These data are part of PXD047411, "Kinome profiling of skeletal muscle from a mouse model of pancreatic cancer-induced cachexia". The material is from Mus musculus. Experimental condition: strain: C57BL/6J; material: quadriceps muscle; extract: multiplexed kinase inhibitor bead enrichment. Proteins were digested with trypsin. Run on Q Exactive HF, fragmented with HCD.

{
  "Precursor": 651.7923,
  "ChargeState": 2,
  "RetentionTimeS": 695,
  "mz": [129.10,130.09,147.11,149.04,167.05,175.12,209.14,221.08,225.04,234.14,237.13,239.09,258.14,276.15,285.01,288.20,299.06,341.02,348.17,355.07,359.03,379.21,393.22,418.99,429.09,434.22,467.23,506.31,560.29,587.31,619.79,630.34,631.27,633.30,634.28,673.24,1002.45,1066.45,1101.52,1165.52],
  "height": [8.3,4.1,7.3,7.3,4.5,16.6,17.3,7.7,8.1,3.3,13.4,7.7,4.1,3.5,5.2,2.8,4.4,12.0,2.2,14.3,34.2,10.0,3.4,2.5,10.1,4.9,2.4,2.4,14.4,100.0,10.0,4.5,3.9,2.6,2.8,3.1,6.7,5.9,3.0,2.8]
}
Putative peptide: HVEM(ox)C(cam)PVGTEK
Estimated confidence: 99%
Other possibilities: none
Modified residues: oxidation on M4 and carbamidomethylation on C5 | Elemental formula: C53H87N15O19S2 | Monoisotopic mass: 1301.5744 Da | Mass error: -3.3 ppm | Share of listed intensity explained: 26% | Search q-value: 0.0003 | Source protein: Titin (Ttn, A2ASS6) | Position in protein: 16109-16119 | Protein's organism: Mus musculus | Measured neutral mass: 1301.570 Da | Specificity: one end was not made by the enzyme
Explained peaks:
129.10: y1-H2O
130.09: y1-NH3
147.11: y1
209.14: a2
237.13: b2
258.14: y2-H2O
276.15: y2
348.17: b3-H2O
434.22: y4
619.79: parent-CH4SO^2
630.34: y6
673.24: b5
1002.45: y9-CH4SO
1066.45: y9
1101.52: y10-CH4SO
1165.52: y10